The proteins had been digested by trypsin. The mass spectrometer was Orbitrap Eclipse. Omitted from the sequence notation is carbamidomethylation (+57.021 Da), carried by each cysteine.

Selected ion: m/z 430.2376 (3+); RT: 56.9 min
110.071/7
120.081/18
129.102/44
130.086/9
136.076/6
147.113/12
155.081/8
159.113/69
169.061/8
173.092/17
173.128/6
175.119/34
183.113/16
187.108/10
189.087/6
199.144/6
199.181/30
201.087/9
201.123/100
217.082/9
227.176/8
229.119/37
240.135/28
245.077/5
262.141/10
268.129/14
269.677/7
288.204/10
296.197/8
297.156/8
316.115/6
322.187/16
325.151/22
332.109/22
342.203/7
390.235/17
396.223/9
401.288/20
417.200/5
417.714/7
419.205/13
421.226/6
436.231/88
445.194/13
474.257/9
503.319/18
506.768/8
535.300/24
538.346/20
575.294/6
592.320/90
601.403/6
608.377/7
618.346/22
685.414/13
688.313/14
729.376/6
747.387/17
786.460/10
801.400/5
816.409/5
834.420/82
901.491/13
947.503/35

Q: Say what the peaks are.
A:
m/z 147.113: y_1
m/z 262.141: y_2
m/z 390.235: y_3
m/z 503.319: y_4
m/z 618.346: y_5
m/z 747.387: y_6
m/z 834.420: y_7
m/z 417.714: y_7²⁺
m/z 947.503: y_8
m/z 474.257: y_8²⁺
m/z 229.119: b_2
m/z 342.203: b_3
m/z 129.102: y_1-H2O
m/z 130.086: y_1-NH3
m/z 187.108: y_3-NH3²⁺
m/z 729.376: y_6-H2O
m/z 816.409: y_7-H2O
m/z 201.123: a_2
m/z 332.109: SED internal
m/z 445.194: LSED internal

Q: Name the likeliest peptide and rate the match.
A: IDLLSEDLKDK
Reliability: 99%

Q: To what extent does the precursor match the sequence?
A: Error -1.0 ppm vs. calculated m/z 430.2380.

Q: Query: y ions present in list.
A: y1, y2, y3, y4, y5, y6, y7 and y8.